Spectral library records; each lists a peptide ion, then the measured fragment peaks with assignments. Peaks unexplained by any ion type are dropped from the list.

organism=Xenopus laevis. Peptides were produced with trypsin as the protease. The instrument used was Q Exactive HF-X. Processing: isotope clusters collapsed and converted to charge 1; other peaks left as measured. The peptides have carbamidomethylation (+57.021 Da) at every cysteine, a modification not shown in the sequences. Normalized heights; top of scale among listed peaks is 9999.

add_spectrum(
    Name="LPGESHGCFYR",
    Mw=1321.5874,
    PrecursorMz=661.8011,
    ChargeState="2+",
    m_z=np.array([102.055, 110.072, 120.081, 127.087, 133.043, 136.076, 155.081, 175.119, 183.149, 211.144, 284.124, 371.156, 420.185, 463.701, 464.203, 508.215, 547.723, 645.280, 702.301, 839.362, 926.394, 927.395, 1055.431, 1112.457, 1191.499, 1209.508]),
    int=np.array([215, 820, 289, 420, 182, 289, 1061, 788, 718, 283, 534, 272, 359, 235, 262, 301, 187, 216, 2209, 1296, 857, 875, 306, 3933, 668, 9999]),
    label=["imm(E)", "imm(H)", "imm(F)", "int PG-28", "imm(C(cam))", "imm(Y)", "int PG", "y1", "a2", "b2", "int PGE", "int PGES", "y6^2", "y7^2", "y7^2 iso1", "int PGESH", "y9-18^2", "y4", "y5", "y6", "y7", "y7 iso1", "y8", "y9", "y10-18", "y10"]
)
Estimated probability: 0.99

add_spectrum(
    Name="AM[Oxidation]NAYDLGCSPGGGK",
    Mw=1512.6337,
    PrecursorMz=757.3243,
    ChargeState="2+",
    m_z=np.array([129.102, 136.076, 147.113, 155.081, 186.087, 212.104, 219.080, 235.107, 261.155, 262.085, 269.124, 318.176, 333.122, 340.162, 349.148, 376.164, 404.160, 415.230, 502.262, 555.748, 662.295, 719.313, 832.397, 929.421, 947.423, 1110.487, 1181.521, 1278.530, 1295.568]),
    int=np.array([1976, 1415, 503, 1687, 858, 411, 4910, 426, 567, 950, 1555, 437, 4962, 772, 466, 1520, 3979, 9999, 4108, 435, 569, 9999, 5541, 499, 8693, 9766, 2260, 510, 3597]),
    label=["y1-18", "imm(Y)", "y1", "b2-64", "int NA", "int PGG", "b2", "int AY", "y3", "int M[Oxidation]N", "b3-64", "y4", "b3", "b4-64", "int NAY", "a4", "b4", "y5", "y6", "y11^2", "y7", "y8", "y9", "y10-18", "y10", "y11", "y12", "y13-17", "y13"]
)
Estimated probability: 0.99

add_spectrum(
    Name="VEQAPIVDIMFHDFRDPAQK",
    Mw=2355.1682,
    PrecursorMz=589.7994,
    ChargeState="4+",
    m_z=np.array([101.071, 102.055, 104.053, 110.072, 129.102, 130.086, 141.102, 147.113, 169.097, 172.108, 183.149, 200.103, 201.123, 211.144, 215.102, 229.118, 240.098, 258.108, 258.145, 275.171, 297.154, 357.176, 360.158, 425.239, 428.214, 443.261, 538.323, 557.275, 638.354, 861.458, 976.488, 1113.544, 1260.612, 1391.653, 1486.713, 1504.730, 1619.759, 1718.833, 1831.919, 1928.964]),
    int=np.array([2433, 1334, 493, 416, 994, 448, 492, 849, 889, 1683, 5375, 1059, 6752, 2529, 376, 4541, 2173, 709, 731, 699, 551, 2524, 337, 2030, 875, 6503, 438, 1251, 353, 2712, 1472, 1852, 2549, 4343, 1120, 3669, 6664, 9999, 2641, 6235]),
    label=["imm(Q)", "imm(E)", "imm(M)", "imm(H)", "y1-18", "y1-17", "int AP-28", "y1", "int AP", "int QA-28", "int PI-28", "int QA", "a2", "int PI", "int VD", "b2", "int EQ-18", "int EQ", "y2-17", "y2", "int QAP", "b3", "int DIM", "int PIVD", "b4", "y4", "int PIVDI", "y9^2", "b6", "y7", "y8", "y9", "y10", "y11", "y12-18", "y12", "y13", "y14", "y15", "y16"]
)
Estimated probability: 0.99

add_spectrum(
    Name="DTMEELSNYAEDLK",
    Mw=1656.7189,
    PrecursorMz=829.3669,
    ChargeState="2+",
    m_z=np.array([102.055, 104.053, 129.102, 136.076, 147.113, 189.087, 199.071, 217.082, 320.124, 330.112, 375.223, 470.226, 504.263, 575.303, 852.409, 939.440, 1052.528, 1181.564, 1310.610]),
    int=np.array([5701, 7869, 5077, 9651, 2323, 3035, 2331, 4772, 3570, 3011, 2679, 4199, 2290, 3570, 4756, 9999, 6964, 5206, 2328]),
    label=["imm(E)", "imm(M)", "y1-18", "imm(Y)", "y1", "a2", "b2-18", "b2", "a3", "b3-18", "y3", "y8^2", "y4", "y5", "y7", "y8", "y9", "y10", "y11"]
)
Estimated probability: 0.99

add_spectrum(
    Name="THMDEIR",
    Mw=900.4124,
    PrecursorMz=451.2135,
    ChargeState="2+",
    m_z=np.array([110.071, 158.092, 175.119, 211.119, 221.103, 239.114, 271.175, 288.202, 376.116, 417.245, 513.175, 532.271, 663.312, 800.371]),
    int=np.array([2986, 342, 1970, 583, 641, 4414, 229, 3349, 623, 1006, 450, 1930, 9999, 5351]),
    label=["imm(H)", "y1-17", "y1", "a2", "b2-18", "b2", "y2-17", "y2", "int MDE", "y3", "int HMDE", "y4", "y5", "y6"]
)
Estimated probability: 0.99